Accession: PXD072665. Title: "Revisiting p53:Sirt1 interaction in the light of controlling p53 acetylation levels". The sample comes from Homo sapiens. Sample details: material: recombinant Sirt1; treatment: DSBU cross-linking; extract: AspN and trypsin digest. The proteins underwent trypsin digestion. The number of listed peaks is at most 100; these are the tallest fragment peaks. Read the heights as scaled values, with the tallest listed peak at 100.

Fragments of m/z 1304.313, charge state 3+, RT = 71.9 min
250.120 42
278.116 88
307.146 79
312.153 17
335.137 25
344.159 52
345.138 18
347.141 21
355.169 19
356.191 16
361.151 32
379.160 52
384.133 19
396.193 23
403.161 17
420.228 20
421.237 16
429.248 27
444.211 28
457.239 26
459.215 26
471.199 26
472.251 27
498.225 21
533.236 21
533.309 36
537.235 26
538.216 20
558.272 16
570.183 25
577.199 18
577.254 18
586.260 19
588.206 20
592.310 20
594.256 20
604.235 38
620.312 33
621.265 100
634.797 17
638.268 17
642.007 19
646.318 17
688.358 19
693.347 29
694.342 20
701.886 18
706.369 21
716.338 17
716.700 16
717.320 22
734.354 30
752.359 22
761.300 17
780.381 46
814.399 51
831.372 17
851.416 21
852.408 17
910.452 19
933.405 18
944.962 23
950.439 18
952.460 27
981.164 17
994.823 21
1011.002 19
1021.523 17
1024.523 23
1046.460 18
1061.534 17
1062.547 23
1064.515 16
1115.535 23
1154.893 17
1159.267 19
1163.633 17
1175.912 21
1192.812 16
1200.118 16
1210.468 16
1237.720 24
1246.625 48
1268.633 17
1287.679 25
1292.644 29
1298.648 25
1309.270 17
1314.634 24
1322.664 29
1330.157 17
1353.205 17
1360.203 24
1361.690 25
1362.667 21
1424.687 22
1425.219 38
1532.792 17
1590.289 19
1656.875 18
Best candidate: NYTQNIDTLEQVAGIQ[Deamidated]RIIQC[Carbamidomethyl]HGSFATASC[Carbamidomethyl]LIC[Carbamidomethyl]K
How sure: 65%
Next best: NYTQNIDTLEQVAGIQRIIQ[Deamidated]C[Carbamidomethyl]HGSFATASC[Carbamidomethyl]LIC[Carbamidomethyl]K 30%
The fragments leave the site open.
Neutral mass: 3909.917 Da
Annotation, assuming the first:
250.120 a2
278.116 b2
307.146 y2
344.159 int TQN
361.151 b3-18
379.160 b3
420.228 y3
444.211 int NIDT
459.215 int DTLE
533.309 y4
604.235 b5-17
620.312 y11-18(2+)
621.265 b5
693.347 y5
716.338 b6-18
717.320 b6-17
734.354 b6
780.381 y6
831.372 b7-18
851.416 y7
933.405 b8-17
950.439 b8
952.460 y8
1021.523 b18-17(2+)
1061.534 y18(2+)
1246.625 y22(2+)
1298.648 prec-17(3+)
1314.634 y12
1360.203 y24(2+)
1362.667 b24-17(2+)
1424.687 y25(2+)